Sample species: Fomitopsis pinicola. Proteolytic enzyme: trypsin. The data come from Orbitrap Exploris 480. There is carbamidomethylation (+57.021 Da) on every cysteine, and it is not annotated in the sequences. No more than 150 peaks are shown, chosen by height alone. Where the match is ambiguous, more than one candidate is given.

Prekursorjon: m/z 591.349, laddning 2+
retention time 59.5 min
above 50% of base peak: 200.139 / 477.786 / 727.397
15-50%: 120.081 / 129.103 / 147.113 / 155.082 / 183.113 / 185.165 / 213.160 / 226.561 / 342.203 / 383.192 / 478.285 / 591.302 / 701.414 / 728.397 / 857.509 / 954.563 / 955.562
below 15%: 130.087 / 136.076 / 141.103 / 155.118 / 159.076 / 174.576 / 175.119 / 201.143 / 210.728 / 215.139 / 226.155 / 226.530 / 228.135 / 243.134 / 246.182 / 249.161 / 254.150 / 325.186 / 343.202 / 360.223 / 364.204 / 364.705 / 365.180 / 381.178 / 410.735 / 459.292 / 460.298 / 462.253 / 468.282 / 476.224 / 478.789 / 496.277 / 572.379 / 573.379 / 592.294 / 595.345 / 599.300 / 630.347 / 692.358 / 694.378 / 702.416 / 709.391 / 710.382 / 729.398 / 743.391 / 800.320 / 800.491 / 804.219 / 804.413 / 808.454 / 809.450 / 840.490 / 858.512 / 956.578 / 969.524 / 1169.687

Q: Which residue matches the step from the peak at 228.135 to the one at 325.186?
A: Observed difference: 97.051. Matching residue: proline (P). Residue mass: 97.053.

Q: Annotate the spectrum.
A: y1 +K = 147.113, y2 +V = 246.182, y3 +N = 360.223, y4 +V = 459.292, y5 +I = 572.379, y6 +E = 701.414, y7 +V = 800.491, y8 +G = 857.509, y9 +P = 954.563, y9^2+ = 477.786, b2 +NL = 228.135, b3 +P = 325.186, y1-H2O = 129.103, y1-NH3 = 130.087, y3-NH3 = 343.202, y6-H2O^2+ = 342.203, y8-NH3 = 840.490, b4-H2O = 364.204, b4-NH3 = 365.180, a2 = 200.139, int(PG) = 155.082, int(EI-CO) = 215.139, int(EI) = 243.134, int(PGV) = 254.150, int(PGVE) = 383.192, int(PGVEI) = 496.277, int(PGVEIV) = 595.345, a2 13C = 201.143, y4 13C = 460.298, y9^2+ 13C = 478.285, y9^2+ 13C2 = 478.789, y5 13C = 573.379, y6 13C = 702.416, y8 13C = 858.512, y9 13C = 955.562

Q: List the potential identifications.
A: NLPGVEIVNVK
Estimated probability: 0.99
Lower-ranked matches: none in contention
Likely interfering peptide: VLELPPADLSK/2 at m/z 591.34, with b2 = 213.160, y4 = 462.253, y6 = 630.347, y7 = 727.397, y9 = 969.524